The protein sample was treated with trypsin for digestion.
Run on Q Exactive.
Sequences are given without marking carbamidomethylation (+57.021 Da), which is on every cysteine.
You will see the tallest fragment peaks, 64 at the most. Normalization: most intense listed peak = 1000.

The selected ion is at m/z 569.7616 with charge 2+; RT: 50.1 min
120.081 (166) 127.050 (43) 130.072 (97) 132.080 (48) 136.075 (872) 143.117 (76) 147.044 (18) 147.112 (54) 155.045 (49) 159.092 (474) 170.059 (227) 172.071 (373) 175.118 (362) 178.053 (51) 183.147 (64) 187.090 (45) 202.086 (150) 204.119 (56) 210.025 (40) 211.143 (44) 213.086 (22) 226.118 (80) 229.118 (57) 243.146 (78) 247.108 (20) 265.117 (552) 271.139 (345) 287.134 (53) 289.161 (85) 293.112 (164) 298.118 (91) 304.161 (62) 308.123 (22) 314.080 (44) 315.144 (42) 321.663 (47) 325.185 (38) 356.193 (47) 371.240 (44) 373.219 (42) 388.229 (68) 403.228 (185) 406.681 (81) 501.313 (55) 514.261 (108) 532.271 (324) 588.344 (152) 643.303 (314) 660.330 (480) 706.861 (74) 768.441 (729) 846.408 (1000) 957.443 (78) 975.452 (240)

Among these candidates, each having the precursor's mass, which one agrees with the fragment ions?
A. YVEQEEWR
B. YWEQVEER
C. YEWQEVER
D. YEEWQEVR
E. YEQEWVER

YEWQEVER, option C.

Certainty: 0.99
Fragment assignments:
136.075: Imm-Y
159.092: Imm-W
175.118: y1
229.118: int. EV
265.117: a2
287.134: y2-NH3
293.112: b2
304.161: y2
315.144: int. WQ
321.663: y5-H2O 2+
403.228: y3
514.261: y4-H2O
532.271: y4
643.303: y5-NH3
660.330: y5
846.408: y6
957.443: y7-H2O
975.452: y7